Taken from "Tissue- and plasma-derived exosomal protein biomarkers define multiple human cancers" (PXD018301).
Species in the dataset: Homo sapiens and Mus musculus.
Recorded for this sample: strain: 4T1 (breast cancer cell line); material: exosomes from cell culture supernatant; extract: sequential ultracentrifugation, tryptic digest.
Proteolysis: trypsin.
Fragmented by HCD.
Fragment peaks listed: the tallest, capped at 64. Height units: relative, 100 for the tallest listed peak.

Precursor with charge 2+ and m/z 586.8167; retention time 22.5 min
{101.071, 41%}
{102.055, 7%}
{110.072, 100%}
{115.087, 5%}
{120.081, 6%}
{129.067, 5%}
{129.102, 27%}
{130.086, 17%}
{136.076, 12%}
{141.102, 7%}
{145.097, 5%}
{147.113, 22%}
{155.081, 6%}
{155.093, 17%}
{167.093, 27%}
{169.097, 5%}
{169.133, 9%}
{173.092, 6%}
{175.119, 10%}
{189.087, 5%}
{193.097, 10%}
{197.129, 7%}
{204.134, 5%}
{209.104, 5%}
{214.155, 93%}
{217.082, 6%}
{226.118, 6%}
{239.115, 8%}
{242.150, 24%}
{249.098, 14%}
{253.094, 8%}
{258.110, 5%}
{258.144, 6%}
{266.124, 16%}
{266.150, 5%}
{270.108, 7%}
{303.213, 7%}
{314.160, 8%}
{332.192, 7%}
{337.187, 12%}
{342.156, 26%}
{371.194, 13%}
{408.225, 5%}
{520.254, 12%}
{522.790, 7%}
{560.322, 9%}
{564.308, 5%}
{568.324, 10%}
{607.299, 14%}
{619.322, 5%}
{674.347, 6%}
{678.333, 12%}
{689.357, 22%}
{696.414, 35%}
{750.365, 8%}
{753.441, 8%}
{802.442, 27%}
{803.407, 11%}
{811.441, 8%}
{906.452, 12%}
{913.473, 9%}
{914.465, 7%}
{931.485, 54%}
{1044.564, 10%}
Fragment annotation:
y1 +K: 147.113
y2 +R: 303.213
y4 +QE: 560.322
y5 +E: 689.357
y6 +L: 802.442
y7 +E: 931.485
y8 +L: 1044.564
y8^2: 522.790
b1 +(cam)-A: 129.067
b2 +L: 242.150
b3 +E: 371.194
y1-H2O: 129.102
y1-NH3: 130.086
y7-H2O: 913.473
y7-NH3: 914.465
a1: 101.071
a2: 214.155
imm E: 102.055
Hits:
1) (cam)-ALELEQERK [0.80]
2) anything else [0.20]